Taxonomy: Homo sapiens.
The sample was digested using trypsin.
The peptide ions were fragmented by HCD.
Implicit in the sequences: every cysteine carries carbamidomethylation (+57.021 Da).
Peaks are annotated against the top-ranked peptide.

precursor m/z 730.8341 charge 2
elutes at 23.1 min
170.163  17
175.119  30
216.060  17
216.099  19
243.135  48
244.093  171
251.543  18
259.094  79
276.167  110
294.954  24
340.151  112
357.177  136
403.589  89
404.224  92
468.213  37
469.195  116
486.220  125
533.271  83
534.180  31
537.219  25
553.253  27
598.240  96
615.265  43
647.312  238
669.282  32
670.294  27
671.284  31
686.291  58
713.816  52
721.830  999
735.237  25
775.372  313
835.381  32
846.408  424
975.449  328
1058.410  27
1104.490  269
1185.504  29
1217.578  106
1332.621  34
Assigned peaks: {"721.830": "precursor-18^2", "846.408": "y7", "975.449": "y8", "775.372": "y6", "1104.490": "y9", "647.312": "y5", "244.093": "b2", "357.177": "b3", "486.220": "b4", "469.195": "b4-17", "340.151": "b3-17", "276.167": "y2", "1217.578": "y10", "598.240": "b5-17", "404.224": "y3", "533.271": "y4", "259.094": "int. EE", "243.135": "int. LE", "615.265": "b5", "468.213": "b4-18", "175.119": "y1", "1185.504": "b10", "216.099": "a2"}
What it could be:
#1 QDLEEAQNEQTR (confidence 0.99)
Calculated mass: 1459.6539 Da; Precursor error: -0.2 ppm; Share of listed intensity explained: 88%; Backbone bonds with an ion: 10 of 11; Protein: Kinesin-like protein KIF3C (KIF3C, O14782); Species: Homo sapiens